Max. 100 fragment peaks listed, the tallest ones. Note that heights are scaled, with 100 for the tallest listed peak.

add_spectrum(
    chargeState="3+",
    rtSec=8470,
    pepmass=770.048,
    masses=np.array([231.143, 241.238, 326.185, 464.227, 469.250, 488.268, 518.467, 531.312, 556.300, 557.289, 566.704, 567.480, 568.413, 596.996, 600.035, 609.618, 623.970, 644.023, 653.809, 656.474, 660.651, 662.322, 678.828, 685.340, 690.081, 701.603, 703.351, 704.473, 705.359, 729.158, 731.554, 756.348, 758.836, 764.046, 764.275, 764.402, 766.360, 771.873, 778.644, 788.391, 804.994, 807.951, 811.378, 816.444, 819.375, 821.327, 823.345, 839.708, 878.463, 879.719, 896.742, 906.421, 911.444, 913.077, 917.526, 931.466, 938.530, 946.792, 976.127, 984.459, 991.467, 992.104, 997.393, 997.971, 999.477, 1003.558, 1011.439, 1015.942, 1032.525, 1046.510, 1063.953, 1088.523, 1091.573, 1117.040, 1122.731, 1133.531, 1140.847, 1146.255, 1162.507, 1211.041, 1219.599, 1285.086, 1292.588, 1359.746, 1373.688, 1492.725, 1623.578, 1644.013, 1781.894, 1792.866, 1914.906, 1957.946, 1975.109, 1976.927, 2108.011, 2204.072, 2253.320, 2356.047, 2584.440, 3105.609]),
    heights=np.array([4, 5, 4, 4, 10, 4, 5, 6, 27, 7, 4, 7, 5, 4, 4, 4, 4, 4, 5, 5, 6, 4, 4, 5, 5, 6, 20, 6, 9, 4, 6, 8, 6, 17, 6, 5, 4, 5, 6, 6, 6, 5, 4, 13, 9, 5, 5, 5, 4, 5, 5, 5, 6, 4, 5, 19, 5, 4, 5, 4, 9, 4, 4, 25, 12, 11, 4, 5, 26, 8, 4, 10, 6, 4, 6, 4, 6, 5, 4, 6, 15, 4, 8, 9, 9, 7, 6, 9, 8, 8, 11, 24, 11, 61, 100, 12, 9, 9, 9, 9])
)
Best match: SIIW(ox)RPSFSEGTDLFSFFR
Probability: 75%
Other candidates: SIIWRP(ox)SFSEGTDLFSFFR 5%
Precursor neutral mass: 2307.122 Da
Peaks accounted for (best match): y3 = 469.250, y5-H2O = 685.340, y5 = 703.351, precursor-H2O+++ = 764.046, y6 = 816.444, b16-H2O++ = 911.444, y7 = 931.466, y16++ = 997.971, y8 = 1032.525, b10 = 1219.599, b13 = 1492.725, y15 = 1792.866, y16-H2O = 1976.927, y17 = 2108.011, y18-NH3 = 2204.072

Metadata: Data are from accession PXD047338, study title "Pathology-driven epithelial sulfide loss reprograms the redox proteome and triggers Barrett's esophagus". The sample was obtained from Homo sapiens. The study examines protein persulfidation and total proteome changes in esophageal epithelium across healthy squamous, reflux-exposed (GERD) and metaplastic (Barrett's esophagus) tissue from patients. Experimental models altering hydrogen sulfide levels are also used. Recorded for this sample: material: esophageal biopsy. The proteins underwent trypsin digestion. The measurements were made on timsTOF Pro 2.